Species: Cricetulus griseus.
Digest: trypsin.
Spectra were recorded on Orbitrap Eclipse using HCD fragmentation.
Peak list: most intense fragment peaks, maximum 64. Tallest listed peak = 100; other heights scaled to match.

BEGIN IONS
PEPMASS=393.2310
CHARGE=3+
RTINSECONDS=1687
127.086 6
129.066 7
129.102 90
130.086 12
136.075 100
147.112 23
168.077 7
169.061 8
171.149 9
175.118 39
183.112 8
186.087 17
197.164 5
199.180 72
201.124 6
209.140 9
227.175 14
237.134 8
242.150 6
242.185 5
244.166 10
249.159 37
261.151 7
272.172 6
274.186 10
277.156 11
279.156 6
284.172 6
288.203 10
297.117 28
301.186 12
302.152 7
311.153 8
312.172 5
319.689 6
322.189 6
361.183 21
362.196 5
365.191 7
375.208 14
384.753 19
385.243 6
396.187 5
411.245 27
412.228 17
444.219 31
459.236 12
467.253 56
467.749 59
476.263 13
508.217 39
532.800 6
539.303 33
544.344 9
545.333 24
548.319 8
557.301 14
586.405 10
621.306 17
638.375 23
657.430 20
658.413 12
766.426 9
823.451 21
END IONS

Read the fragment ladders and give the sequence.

The 3+ precursor ion, m/z 393.2310, has neutral mass 1176.671 Da.

Beginning at water plus a proton (19.018), read the y ions from the C-terminus:
y1 175.118: +156.100 = R
y2 274.186: +99.068 = V
y3 411.245: +137.059 = H
y4 539.303: +128.058 = Q
y5 638.375: +99.072 = V
y6 766.426: +128.051 = Q
y7 823.451: +57.025 = G
From the end of the y ladder to the whole peptide (MH+): 354.23 = residues left unassigned

These singly charged ions give only part of the sequence: (354.23 Da)GQVQHVR.

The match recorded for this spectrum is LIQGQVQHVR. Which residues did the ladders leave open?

- LIQ: calculated 354.227, observed 354.23
The peptide's calculated mass is 1176.673 Da.

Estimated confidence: firm
Fragment assignments: 175.12 -> y(1); 274.19 -> y(2); 411.25 -> y(3); 539.30 -> y(4); 638.38 -> y(5); 319.69 -> y(5)^2+; 766.43 -> y(6); 823.45 -> y(7); 412.23 -> y(7)^2+; 476.26 -> y(8)^2+; 532.80 -> y(9)^2+; 227.18 -> b(2); 375.21 -> y(6)-17^2+; 467.75 -> y(8)-17^2+; 199.18 -> a(2); 365.19 -> int. VQH